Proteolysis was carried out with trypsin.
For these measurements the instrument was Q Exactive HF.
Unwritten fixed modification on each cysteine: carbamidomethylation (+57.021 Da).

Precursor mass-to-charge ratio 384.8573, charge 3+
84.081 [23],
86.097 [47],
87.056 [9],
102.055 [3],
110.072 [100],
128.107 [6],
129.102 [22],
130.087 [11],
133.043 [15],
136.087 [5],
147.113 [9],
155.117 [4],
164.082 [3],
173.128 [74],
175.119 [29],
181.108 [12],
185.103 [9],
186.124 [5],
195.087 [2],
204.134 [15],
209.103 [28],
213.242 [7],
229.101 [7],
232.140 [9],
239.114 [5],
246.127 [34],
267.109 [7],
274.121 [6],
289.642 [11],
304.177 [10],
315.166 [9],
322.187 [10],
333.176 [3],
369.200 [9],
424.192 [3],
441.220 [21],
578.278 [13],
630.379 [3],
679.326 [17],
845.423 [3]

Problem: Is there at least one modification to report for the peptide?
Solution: None.

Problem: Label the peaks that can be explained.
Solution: y1 175.119 | y3 441.220 | y4 578.278 | y4++ 289.642 | y5 679.326 | y3-NH3 424.192 | a2 173.128 | internal-TH 239.114 | internal-LC-CO 246.127 | internal-HE 267.109 | internal-LC 274.121 | imm. L/I 86.097 | imm. E 102.055 | imm. H 110.072 | imm. C(cam) 133.043

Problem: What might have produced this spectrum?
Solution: SLCLTHHER (0.98)

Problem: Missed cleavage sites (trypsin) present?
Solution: No missed cleavages.

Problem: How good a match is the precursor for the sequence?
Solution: The m/z should be 384.8575 in theory, so the error is -0.4 ppm.